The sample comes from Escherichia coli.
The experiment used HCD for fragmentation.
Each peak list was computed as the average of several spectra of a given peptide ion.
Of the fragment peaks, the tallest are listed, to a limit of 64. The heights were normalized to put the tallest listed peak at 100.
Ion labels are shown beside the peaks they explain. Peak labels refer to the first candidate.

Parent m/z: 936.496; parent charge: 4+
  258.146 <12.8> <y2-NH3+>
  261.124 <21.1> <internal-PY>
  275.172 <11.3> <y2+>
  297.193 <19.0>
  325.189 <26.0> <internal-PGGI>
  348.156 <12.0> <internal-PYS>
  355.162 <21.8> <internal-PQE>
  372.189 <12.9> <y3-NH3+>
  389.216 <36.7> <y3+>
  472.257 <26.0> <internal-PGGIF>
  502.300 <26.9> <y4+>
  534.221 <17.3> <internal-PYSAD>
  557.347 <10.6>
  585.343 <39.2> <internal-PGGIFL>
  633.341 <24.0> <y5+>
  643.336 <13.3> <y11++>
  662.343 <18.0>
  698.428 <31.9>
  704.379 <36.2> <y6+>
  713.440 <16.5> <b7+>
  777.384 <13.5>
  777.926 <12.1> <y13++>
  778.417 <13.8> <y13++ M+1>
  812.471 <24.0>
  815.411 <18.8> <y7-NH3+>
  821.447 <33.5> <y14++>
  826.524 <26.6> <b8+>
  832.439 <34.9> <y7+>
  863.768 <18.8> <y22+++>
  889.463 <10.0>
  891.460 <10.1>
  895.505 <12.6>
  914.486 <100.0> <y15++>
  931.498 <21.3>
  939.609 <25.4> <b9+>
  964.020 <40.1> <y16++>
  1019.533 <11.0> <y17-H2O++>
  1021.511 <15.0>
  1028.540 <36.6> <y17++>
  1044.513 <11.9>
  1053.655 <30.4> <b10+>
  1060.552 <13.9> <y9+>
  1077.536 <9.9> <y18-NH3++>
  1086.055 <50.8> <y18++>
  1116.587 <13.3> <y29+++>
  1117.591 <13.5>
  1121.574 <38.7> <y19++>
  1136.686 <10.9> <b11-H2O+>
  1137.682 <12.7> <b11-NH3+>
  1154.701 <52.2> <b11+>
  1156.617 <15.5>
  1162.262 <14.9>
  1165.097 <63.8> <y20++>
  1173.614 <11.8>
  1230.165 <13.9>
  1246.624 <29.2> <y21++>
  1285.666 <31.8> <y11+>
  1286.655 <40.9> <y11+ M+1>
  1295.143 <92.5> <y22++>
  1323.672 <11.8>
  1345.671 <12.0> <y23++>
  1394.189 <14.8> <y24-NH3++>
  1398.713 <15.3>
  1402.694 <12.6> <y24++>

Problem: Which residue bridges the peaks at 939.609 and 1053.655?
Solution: A difference of 114.046 is observed; it matches asparagine (N), residue mass 114.043.

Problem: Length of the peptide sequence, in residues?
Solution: Its length is 33 residues.

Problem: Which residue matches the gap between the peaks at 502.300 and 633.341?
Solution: Gap of 131.041 observed, consistent with residue mass 131.040 for methionine (M).

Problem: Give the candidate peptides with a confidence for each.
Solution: LKPGGIFLLNTPYSADEVWSRLPQEVQAMLNQK [0.99]

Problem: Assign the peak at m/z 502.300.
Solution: Peak m/z 502.300 -> y4+: the last 4 residues (LNQK), charge 1+.

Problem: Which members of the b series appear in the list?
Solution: b7, b8, b9, b10 and b11.

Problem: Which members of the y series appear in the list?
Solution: y2, y3, y4, y5, y6, y7, y9, y11, y13, y14, y15, y16, y17, y18, y19, y20, y21, y22, y23, y24 and y29.